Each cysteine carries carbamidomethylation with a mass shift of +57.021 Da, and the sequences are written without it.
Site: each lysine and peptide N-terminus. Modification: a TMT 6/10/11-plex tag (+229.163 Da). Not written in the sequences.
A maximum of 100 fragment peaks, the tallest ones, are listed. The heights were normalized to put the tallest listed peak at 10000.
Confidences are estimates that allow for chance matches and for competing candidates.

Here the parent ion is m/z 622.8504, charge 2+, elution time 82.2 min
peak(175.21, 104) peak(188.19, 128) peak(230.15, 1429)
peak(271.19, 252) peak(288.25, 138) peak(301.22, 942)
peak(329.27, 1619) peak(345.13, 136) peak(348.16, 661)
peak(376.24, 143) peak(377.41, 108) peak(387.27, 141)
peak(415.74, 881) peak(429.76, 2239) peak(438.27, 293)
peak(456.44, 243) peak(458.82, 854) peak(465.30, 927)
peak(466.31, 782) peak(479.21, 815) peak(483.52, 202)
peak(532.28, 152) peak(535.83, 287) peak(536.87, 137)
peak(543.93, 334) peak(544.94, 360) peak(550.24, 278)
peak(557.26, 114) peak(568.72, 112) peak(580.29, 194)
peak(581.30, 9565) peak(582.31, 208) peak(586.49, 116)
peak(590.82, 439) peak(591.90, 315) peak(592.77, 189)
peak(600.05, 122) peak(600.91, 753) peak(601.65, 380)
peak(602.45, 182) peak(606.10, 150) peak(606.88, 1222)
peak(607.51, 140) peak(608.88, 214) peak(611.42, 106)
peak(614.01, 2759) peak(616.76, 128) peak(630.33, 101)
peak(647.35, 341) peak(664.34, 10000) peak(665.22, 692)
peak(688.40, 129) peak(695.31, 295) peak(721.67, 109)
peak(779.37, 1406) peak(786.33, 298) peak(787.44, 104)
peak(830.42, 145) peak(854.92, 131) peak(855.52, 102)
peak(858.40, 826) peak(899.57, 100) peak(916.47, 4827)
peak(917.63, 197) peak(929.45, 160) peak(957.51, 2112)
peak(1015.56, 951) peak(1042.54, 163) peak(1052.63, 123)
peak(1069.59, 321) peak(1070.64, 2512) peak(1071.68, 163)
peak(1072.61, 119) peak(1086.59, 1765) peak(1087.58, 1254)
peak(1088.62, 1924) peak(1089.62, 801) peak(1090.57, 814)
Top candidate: VHDNYVIR [99%]
Molecular formula: C53[13C]4H90N15[15N]O15
Calculated mass: 1243.6876 Da
Error: -1.1 ppm
Intensity explained: 69%
Protein match: Carbamoyl-phosphate synthase [ammonia], mitochondrial (Cps1, P07756)
Position in protein: 1446-1453
Observed mass: 1243.686 Da
Stretches of unproven order: none
Fragment ions:
| m/z | ion |
|---|---|
| 550.24 | y4 |
| 664.34 | y5 |
| 779.37 | y6 |
| 916.47 | y7 |
| 458.82 | y7++ |
| 329.27 | b1 |
| 466.31 | b2 |
| 581.30 | b3 |
| 695.31 | b4 |
| 348.16 | b4++ |
| 858.40 | b5 |
| 429.76 | b5++ |
| 957.51 | b6 |
| 479.21 | b6++ |
| 1070.64 | b7 |
| 535.83 | b7++ |
| 271.19 | y2-NH3 |
| 647.35 | y5-NH3 |
| 301.22 | a1 |
| 438.27 | a2 |
| 614.01 | precursor-H2O++ |
| 582.31 | b3 13C |
| 665.22 | y5 13C |
| 917.63 | y7 13C |
| 1071.68 | b7 13C |

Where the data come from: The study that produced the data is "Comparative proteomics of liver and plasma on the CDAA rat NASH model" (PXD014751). The biological source of the sample is Rattus norvegicus. Proteins were subjected to digestion with trypsin. Instrument: Orbitrap Fusion Lumos, CID. Fragments were measured at unit resolution, so match them within 0.5 m/z.